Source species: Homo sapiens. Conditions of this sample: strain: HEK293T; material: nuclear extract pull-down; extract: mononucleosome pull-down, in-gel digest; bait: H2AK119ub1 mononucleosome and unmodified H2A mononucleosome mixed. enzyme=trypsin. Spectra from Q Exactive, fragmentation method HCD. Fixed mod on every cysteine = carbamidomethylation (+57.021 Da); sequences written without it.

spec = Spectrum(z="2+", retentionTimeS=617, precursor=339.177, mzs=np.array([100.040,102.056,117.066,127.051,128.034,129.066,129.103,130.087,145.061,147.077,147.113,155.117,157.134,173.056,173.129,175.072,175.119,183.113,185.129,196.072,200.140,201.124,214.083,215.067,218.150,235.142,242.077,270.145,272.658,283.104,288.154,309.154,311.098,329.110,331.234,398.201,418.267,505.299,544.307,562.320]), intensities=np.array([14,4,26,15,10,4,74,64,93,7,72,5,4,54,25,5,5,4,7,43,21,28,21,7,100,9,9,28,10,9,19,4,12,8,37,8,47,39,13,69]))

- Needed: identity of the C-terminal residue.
  Lysine, written K.

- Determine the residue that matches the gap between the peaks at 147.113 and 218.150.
  The spacing of 71.037 matches alanine (A), whose residue mass is 71.037.

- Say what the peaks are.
  y1 +K	147.113
y2 +A	218.150
y4 +LS	418.267
y5 +S	505.299
y6 +G	562.320
b2 +DG	173.056
y1-H2O	129.103
y1-NH3	130.087
y2-H2O	200.140
y2-NH3	201.124
y3-NH3	288.154
y6-H2O	544.307
y6-H2O++	272.658
b3-H2O	242.077
a2	145.061

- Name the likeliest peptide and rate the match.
  DGSLSAK (90%); alternatively DGSSLAK (5%)